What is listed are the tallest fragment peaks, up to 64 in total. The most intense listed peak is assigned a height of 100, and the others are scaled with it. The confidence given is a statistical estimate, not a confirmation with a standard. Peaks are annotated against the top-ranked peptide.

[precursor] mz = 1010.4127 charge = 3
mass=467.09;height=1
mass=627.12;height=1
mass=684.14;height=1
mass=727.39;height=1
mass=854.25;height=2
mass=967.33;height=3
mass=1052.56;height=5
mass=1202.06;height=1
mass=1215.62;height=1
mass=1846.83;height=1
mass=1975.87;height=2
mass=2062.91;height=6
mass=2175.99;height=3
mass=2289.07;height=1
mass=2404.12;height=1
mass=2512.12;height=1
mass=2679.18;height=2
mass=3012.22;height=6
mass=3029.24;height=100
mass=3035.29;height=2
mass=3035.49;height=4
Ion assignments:
- y6, 727.39
- y9, 1052.56
- y10, 1215.62
- y16, 1846.83
- y17, 1975.87
- y18, 2062.91
- y19, 2175.99
- y20, 2289.07
- y22²⁺, 1202.06
- b3, 467.09
- b4, 627.12
- b5, 684.14
- b7, 854.25
- b8, 967.33
- precursor, 3029.24
Ranked matches:
  C(+119.00)EDC(+57.02)GGLLSEGDNQGC(+57.02)YPLDGHILC(+57.02)K | 0.40
  something else | 0.60
Neutral mass: 3028.216 Da

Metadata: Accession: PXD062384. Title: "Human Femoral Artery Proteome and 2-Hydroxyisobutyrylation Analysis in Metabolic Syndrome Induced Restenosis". Species: Homo sapiens. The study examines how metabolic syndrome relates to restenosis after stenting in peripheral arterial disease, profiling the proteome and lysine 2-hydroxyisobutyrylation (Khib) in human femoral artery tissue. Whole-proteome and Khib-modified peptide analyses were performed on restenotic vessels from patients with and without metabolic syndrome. Proteolysis: trypsin. What were the spectra measured on? timsTOF Pro. The software merged each recognised isotope cluster into one peak at charge 1.